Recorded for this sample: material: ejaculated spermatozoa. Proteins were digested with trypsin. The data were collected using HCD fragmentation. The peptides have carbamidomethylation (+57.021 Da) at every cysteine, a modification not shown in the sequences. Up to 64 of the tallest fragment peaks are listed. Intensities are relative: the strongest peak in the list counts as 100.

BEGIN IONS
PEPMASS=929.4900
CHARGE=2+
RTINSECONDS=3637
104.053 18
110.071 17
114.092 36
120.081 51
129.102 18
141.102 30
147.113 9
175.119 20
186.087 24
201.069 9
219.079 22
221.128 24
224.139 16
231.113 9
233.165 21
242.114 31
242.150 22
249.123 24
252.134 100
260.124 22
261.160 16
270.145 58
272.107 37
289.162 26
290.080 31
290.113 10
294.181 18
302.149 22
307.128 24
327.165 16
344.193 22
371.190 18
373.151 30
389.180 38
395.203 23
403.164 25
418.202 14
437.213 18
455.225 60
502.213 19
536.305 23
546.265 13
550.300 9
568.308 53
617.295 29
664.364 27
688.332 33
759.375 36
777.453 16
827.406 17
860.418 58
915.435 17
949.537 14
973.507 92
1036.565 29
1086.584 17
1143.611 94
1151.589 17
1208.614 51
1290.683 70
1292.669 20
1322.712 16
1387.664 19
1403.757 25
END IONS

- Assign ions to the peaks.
  175.119 y1 +R, 289.162 y3 +GG, 418.202 y4 +E, 546.265 y5 +Q, 617.295 y6 +A, 688.332 y7 +A, 759.375 y8 +A, 860.418 y9 +T, 973.507 y10 +L, 1086.584 y11 +I, 1143.611 y12 +G, 1290.683 y13 +F, 1403.757 y14 +L, 270.145 b2 +(+42.01)-VQ, 327.165 b3 +G, 455.225 b4 +Q, 568.308 b5 +L, 252.134 b2-18, 437.213 b4-18, 550.300 b5-18, 114.092 a1, 242.150 a2, 186.087 int. QG, 233.165 int. LF-28, 261.160 int. LF, 120.081 immonium F

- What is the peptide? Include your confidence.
  (+42.01)-VQGQLFGILTAAAQEGGR (fairly high)

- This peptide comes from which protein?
  Mitochondria-eating protein (SPATA18, Q8TC71), residues 50 to 67.

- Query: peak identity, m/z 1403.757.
  m/z 1403.757 is labelled y14, which refers to the last 14 residues (LFGILTAAAQEGGR), charge 1+.

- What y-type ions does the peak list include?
  y1, y3, y4, y5, y6, y7, y8, y9, y10, y11, y12, y13 and y14.

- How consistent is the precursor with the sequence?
  The computed m/z is 929.4945; the error is therefore -4.8 ppm.